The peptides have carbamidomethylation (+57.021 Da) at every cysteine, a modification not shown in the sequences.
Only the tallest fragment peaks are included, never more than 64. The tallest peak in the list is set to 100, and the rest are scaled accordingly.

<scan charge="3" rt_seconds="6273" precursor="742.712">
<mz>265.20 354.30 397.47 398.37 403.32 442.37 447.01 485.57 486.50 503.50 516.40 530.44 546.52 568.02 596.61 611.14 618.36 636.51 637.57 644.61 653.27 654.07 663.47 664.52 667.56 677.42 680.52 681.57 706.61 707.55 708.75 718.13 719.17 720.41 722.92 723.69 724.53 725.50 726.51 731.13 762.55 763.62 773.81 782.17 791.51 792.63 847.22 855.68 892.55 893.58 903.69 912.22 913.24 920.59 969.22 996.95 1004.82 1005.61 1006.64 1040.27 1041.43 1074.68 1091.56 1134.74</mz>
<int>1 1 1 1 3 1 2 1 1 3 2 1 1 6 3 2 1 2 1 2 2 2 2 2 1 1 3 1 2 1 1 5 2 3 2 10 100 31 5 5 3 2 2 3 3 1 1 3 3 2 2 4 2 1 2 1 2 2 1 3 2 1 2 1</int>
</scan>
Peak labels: y4 403.32, b9^2 503.50, b10^2 568.02, b11^2 596.61, b12^2 653.27, y6 663.47, b13^2 718.13, b14^2 782.17, y7 791.51, y7 isotope 792.63, b15^2 855.68, b8 892.55, b8 isotope 893.58, b16^2 912.22, b18^2 1004.82, b9 1005.61, b9 isotope 1006.64, b19^2 1040.27
Suggested sequence: LGEHNIEVLEGNEQFINAAK via the M+1 peak (confidence 90%)
Mods: none | Formula: C97H153N27O33 | Calculated monoisotopic mass: 2224.1124 Da | Share of listed intensity explained: 19% | Backbone bonds with an ion: 11 of 19 | Measured neutral mass: 2225.114 Da (M+1 peak) | Stretches of unproven order: L1-V8, N17-A18

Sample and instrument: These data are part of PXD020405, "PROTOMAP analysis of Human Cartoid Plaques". The sample was obtained from Homo sapiens. Recorded for this sample: material: carotid atherosclerotic plaque tissue; clinical group: carotid atherosclerosis; method: SDS-PAGE in-gel tryptic digest, label-free LC-MS/MS; fraction: gel band 12. The digesting enzyme was trypsin. The experiment used CID for fragmentation. Fragment m/z values are accurate only to about 0.5.